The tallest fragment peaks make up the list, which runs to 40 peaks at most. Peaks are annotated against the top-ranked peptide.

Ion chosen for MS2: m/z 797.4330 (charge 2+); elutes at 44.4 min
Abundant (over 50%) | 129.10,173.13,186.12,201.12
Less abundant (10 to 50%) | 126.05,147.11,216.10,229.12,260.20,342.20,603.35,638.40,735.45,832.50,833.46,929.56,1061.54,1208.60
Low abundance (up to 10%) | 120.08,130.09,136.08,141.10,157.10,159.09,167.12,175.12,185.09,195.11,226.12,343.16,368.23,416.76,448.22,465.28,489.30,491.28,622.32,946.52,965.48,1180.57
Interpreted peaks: {"y1 +K": 147.11, "y2 +L": 260.20, "y4 +TQ": 489.30, "y5 +N": 603.35, "y8 +ITE": 946.52, "y9 +D": 1061.54, "y10 +F": 1208.60, "b2 +TV": 201.12, "y1-H2O": 129.10, "y1-NH3": 130.09, "b4-H2O": 368.23, "a2": 173.13, "internal-GKFD": 448.22, "imm F": 120.08}
Best match: TVGKFDITENTQLK, fairly confident
PTMs: none | Molecular formula: C70H116N18O24 | Precursor mass error: +6.6 ppm | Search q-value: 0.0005 | Neutral mass: 1592.851 Da | Residues the ladder does not order: T1-V2, G3-K4, I7-E9, T11-Q12

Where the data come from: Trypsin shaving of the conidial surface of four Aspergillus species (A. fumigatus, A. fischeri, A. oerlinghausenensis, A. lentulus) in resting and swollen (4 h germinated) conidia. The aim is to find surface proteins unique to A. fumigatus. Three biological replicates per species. Sample details: material: conidial surface peptides (trypsin shaving); medium: potato dextrose agar. Digestion protease: trypsin. Recorded on Q Exactive HF.